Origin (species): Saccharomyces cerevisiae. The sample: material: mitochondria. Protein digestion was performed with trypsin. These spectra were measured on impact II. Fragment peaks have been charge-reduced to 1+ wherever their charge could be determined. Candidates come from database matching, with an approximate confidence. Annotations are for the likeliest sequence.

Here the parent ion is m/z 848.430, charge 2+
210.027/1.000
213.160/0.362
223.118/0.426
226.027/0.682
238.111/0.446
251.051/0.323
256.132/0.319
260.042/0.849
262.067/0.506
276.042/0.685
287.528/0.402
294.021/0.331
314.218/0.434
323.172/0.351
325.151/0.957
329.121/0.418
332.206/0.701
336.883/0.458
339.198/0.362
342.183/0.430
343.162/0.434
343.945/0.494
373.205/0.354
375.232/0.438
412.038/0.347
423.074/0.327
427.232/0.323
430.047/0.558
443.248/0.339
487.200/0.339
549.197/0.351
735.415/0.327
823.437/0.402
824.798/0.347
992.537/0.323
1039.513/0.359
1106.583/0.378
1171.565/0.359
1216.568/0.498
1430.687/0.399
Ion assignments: y3+ +VTR = 375.232; y10+ = 992.537; y11+ +N = 1106.583; b2+ +VI = 213.160; b4+ +ET = 443.248
Ranked matches:
- VIETM[+15.9949]NGLSSTTAVTR - 90%
Modified residues: oxidation on M5; Elemental formula: C69H122N20O27S; Explained intensity: 10%; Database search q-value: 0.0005; Protein match: Protein MNE1 (MNE1, P24720); Organism: Saccharomyces cerevisiae